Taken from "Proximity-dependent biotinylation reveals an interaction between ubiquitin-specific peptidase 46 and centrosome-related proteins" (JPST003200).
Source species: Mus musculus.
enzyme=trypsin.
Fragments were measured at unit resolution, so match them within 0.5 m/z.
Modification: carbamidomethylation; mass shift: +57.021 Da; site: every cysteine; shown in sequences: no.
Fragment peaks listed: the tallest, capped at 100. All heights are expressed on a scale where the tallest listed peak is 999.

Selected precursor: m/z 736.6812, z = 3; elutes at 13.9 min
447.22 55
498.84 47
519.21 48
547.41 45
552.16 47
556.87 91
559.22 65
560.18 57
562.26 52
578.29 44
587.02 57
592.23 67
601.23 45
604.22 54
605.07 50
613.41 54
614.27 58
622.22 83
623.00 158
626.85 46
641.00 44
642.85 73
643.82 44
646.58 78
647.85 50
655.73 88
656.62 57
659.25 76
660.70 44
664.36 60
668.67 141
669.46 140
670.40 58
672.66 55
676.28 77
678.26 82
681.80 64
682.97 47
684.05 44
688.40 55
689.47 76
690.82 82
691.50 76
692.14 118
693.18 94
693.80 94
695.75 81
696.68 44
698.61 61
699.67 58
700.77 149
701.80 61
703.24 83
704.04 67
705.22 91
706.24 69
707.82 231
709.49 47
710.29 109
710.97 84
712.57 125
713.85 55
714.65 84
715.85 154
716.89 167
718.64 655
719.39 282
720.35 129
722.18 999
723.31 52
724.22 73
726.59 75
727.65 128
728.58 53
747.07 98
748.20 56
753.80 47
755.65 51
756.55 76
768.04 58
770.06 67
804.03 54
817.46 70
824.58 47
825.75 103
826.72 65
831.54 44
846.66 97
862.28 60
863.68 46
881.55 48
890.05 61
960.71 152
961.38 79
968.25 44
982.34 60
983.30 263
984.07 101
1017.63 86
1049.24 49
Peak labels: 559.22 = y5, 712.57 = b13(2+), 825.75 = b15(2+) +IL
Potential peptides: {"MIHTPDADLDVTNILQADEP": 0.25, "something else": 0.75}
Precursor neutral mass: 2207.022 Da